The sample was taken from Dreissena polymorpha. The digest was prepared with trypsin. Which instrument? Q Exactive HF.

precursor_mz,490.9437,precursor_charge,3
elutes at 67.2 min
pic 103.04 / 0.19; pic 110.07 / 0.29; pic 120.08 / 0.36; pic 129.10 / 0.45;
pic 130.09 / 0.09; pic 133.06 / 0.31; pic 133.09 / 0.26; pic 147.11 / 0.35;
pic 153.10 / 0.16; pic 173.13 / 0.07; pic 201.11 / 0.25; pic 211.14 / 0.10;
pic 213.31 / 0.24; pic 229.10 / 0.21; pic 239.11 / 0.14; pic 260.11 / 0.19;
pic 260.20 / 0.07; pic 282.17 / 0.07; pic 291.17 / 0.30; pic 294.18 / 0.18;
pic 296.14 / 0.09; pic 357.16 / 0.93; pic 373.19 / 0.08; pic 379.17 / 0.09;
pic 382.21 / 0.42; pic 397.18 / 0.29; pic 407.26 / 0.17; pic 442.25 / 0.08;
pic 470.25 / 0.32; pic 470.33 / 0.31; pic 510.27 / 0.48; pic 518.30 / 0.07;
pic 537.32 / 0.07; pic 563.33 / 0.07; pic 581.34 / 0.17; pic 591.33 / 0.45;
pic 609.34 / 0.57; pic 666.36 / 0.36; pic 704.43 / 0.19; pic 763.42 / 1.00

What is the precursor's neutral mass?
1469.809 Da, which is the difference m/z − 1.00728 multiplied by 3.

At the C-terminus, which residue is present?
K, that is, lysine.

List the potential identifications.
* GTHTLVVPMQLFK 99%

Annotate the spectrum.
763.42 is y6; 357.16 is int. PMQ; 609.34 is b6; 510.27 is b5; 591.33 is b6-H2O; 129.10 is y1-H2O; 382.21 is y6(2+); 120.08 is imm(F); 666.36 is y5; 147.11 is y1; 397.18 is b4; 110.07 is imm(H); 201.11 is int. PM-CO; 229.10 is int. PM; 260.11 is int. MQ; 294.18 is y2; 581.34 is a6; 407.26 is y3; 239.11 is int. TH; 130.09 is y1-NH3; 379.17 is b4-H2O; 296.14 is b3; 373.19 is int. MQL; 518.30 is y4-NH3